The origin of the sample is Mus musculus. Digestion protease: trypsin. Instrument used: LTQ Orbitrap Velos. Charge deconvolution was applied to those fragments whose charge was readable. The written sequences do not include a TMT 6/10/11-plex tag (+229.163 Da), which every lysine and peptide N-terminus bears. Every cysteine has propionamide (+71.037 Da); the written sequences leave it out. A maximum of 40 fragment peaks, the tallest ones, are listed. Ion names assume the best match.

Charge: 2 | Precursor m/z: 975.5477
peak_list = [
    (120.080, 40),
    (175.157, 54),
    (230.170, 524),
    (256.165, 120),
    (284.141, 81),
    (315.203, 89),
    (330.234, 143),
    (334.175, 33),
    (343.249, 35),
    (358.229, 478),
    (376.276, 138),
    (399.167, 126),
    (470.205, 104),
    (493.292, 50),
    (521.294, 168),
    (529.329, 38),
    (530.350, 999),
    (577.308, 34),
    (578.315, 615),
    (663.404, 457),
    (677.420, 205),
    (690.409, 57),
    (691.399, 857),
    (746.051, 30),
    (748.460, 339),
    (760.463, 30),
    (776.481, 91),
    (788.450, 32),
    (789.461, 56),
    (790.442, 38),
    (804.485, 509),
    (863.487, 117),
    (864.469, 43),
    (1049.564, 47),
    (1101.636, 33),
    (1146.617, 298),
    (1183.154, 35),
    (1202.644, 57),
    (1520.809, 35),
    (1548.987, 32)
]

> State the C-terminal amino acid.
Lysine, K.

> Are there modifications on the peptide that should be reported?
Yes, specifically deamidation on N8.

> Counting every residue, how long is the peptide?
Peptide length = 13 residues.

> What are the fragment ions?
y3 = 530.35, b4 = 691.40, b3 = 578.32, cleaved tag = 230.17, b5 = 804.49, b1 = 358.23, a4 = 663.40, y5 = 748.46, y8 = 1146.62, y4 = 677.42, b2 = 521.29, a1 = 330.23, y1 = 376.28, PWN(+0.98) internal = 399.17, y6 = 863.49, PWN(+0.98)A internal = 470.21, PW internal = 284.14, b8 = 1202.64, y7 = 1049.56, immonium F = 120.08, YGI internal = 334.18

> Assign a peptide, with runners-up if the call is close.
QYGIIPWN(+0.98)AFPGK [0.99]

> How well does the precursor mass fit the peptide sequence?
Calculated m/z 975.5481 implies an error of -0.4 ppm.

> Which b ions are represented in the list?
b1, b2, b3, b4, b5 and b8.

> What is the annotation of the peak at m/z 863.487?
The ion y6 gives the peak at m/z 863.487; it corresponds to the last 6 residues (NAFPGK), charge 1+.